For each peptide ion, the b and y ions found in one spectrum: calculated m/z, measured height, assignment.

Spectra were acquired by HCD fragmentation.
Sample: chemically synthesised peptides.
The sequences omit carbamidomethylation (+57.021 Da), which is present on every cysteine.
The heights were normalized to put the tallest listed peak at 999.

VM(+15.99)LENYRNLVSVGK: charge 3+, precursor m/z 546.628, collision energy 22
<pre>
147.11 [17] y1
204.13 [29] y2
247.11 [280] b2
303.20 [7] y3
360.20 [34] b3
390.23 [27] y4
436.77 [11] y8 2+
461.73 [9] b7 2+
489.24 [9] b4
489.30 [18] y5
518.30 [24] y9 2+
575.32 [70] y10 2+
602.39 [3] y6
624.82 [10] b10 2+
639.84 [183] y11 2+
668.34 [8] b11 2+
696.39 [999] y12 2+
717.87 [4] b12 2+
769.90 [284] y13 2+
1036.49 [2] b8
1149.57 [2] b9
1335.67 [2] b11
</pre>

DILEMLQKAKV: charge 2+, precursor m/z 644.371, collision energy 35
<pre>
118.09 [19] y1
229.12 [999] b2
246.18 [241] y2
287.19 [5] y5 2+
317.22 [107] y3
342.20 [340] b3
409.25 [63] y7 2+
445.31 [242] y4
471.24 [266] b4
473.77 [69] y8 2+
486.27 [5] b8 2+
530.32 [291] y9 2+
573.37 [158] y5
586.86 [20] y10 2+
602.29 [116] b5
686.46 [267] y6
715.37 [62] b6
817.50 [394] y7
843.43 [15] b7
946.54 [429] y8
971.52 [21] b8
1042.56 [116] b9
1059.62 [306] y9
</pre>

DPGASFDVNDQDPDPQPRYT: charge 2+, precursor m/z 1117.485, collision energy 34
<pre>
213.09 [90] b2
270.11 [188] b3
341.15 [103] b4
428.18 [66] b5
439.23 [10] y3
536.28 [175] y4
575.25 [75] b6
664.34 [12] y5
690.27 [59] b7
761.39 [999] y6
789.34 [51] b8
876.42 [7] y7
903.38 [14] b9
973.47 [238] y8
1018.41 [6] b10
1088.50 [23] y9
1146.47 [8] b11
1216.56 [38] y10
1261.50 [8] b12
1331.59 [26] y11
1445.63 [67] y12
1544.70 [30] y13
1659.72 [24] y14
1806.79 [15] y15
1893.82 [19] y16
</pre>

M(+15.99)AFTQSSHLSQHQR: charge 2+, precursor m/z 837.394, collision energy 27
<pre>
175.12 [209] y1
219.08 [261] b2
303.18 [262] y2
366.15 [400] b3
440.24 [359] y3
568.30 [212] y4
654.82 [219] y11 2+
655.33 [999] y5
728.36 [344] y12 2+
763.88 [153] y13 2+
768.41 [301] y6
905.47 [338] y7
992.50 [367] y8
1019.46 [249] b9
1079.53 [350] y9
1207.59 [336] y10
1308.64 [339] y11
1455.71 [120] y12
</pre>

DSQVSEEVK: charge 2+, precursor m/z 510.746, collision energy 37
<pre>
147.11 [918] y1
203.07 [257] b2
246.18 [507] y2
331.12 [128] b3
375.22 [170] y3
504.27 [101] y4
591.30 [999] y5
690.37 [649] y6
</pre>

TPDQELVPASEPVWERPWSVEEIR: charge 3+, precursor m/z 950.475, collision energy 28
<pre>
175.12 [53] y1
199.11 [19] b2
314.13 [41] b3
442.19 [45] b4
571.24 [87] b5
586.31 [53] y9 2+
684.32 [108] b6
743.88 [26] y11 2+
783.39 [154] b7
841.94 [84] y13 2+
906.46 [27] y14 2+
918.47 [19] y7
951.48 [371] b9
985.49 [24] y16 2+
1034.02 [999] y17 2+
1083.55 [189] y18 2+
1140.09 [116] y19 2+
1204.62 [67] y20 2+
1268.65 [50] y21 2+
1326.16 [25] y22 2+
</pre>

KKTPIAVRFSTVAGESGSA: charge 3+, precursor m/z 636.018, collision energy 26
<pre>
129.10 [129] b2 2+
177.09 [475] y2
234.11 [151] y3
257.20 [73] b2
321.14 [178] y4
358.24 [64] b3
447.80 [24] b8 2+
450.18 [14] y5
507.20 [71] y6
521.33 [14] b9 2+
564.85 [29] b10 2+
578.24 [83] y7
615.37 [71] b11 2+
664.91 [534] b12 2+
700.42 [721] b13 2+
728.94 [425] b14 2+
793.46 [999] b15 2+
836.97 [465] b16 2+
865.48 [884] b17 2+
909.00 [152] b18 2+
</pre>

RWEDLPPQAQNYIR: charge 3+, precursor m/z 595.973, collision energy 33
<pre>
175.12 [90] y1
288.20 [30] y2
343.19 [11] b2
350.67 [13] b5 2+
382.71 [3] y6 2+
399.20 [58] b6 2+
446.74 [3] y7 2+
447.73 [7] b7 2+
451.27 [42] y3
472.23 [24] b3
495.26 [108] y8 2+
511.76 [6] b8 2+
543.79 [309] y9 2+
547.27 [14] b9 2+
565.31 [115] y4
587.26 [780] b4
693.37 [141] y5
700.34 [999] b5
749.86 [4] b12 2+
764.40 [324] y6
797.39 [29] b6
815.40 [6] y13 2+
892.46 [114] y7
989.52 [353] y8
1022.51 [26] b8
1086.57 [23] y9
1093.54 [14] b9
</pre>

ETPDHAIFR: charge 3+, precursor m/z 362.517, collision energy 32
<pre>
175.12 [412] y1
231.10 [16] b2
322.19 [999] y2
379.70 [225] y6 2+
428.23 [164] y7 2+
435.27 [461] y3
506.31 [921] y4
643.37 [403] y5
758.39 [280] y6
</pre>

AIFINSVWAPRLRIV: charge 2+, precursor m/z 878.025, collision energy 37
<pre>
185.13 [939] b2
332.20 [999] b3
500.36 [121] y4
505.82 [110] y8 2+
555.35 [106] y9 2+
655.89 [135] y11 2+
712.43 [170] y12 2+
753.51 [119] y6
762.94 [123] b13 2+
785.96 [376] y13 2+
824.55 [155] y7
1010.63 [243] y8
1109.69 [105] y9
1196.73 [165] y10
1310.77 [423] y11
1423.85 [102] y12
</pre>

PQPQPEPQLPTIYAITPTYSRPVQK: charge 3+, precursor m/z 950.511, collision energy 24
<pre>
226.12 [999] b2
451.23 [310] b4
538.30 [215] y9 2+
588.82 [84] y10 2+
645.36 [39] y11 2+
677.33 [114] b6
902.44 [82] b8
1015.52 [125] b9
1075.59 [493] y9
1087.10 [234] y19 2+
1176.64 [229] y10
1200.15 [866] y21 2+
1289.72 [94] y11
1312.71 [566] y23 2+
1560.81 [72] b14
1835.01 [35] y16
</pre>

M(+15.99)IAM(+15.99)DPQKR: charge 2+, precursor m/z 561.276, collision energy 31
<pre>
175.12 [663] y1
261.13 [223] b2
431.22 [225] y7 2+
528.33 [999] y4
790.39 [349] y6
861.42 [811] y7
</pre>

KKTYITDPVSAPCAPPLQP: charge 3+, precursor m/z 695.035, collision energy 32
<pre>
116.07 [999] y1
129.10 [312] b2 2+
244.13 [50] y2
257.20 [9] b2
357.21 [14] y3
425.74 [26] b7 2+
474.26 [16] b8 2+
521.31 [10] b4
523.80 [16] b9 2+
551.32 [38] y5
567.31 [17] b10 2+
602.83 [86] b11 2+
634.39 [29] b5
651.36 [34] b12 2+
731.37 [63] b13 2+
766.89 [291] b14 2+
815.42 [104] b15 2+
850.47 [96] b7
863.95 [34] b16 2+
920.49 [46] b17 2+
947.52 [17] b8
984.52 [31] b18 2+
1046.59 [27] b9
1133.62 [20] b10
1204.66 [61] b11
1532.78 [13] b14
</pre>

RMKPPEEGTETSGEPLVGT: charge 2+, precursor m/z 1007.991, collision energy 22
<pre>
288.15 [50] b2
416.24 [316] b3
486.29 [614] y5
672.32 [44] b12 2+
739.39 [55] b6
765.35 [308] b14 2+
813.88 [253] b15 2+
868.43 [81] b7
870.42 [754] b16 2+
919.95 [999] b17 2+
948.46 [360] b18 2+
1529.69 [447] b14
1599.74 [96] y16
</pre>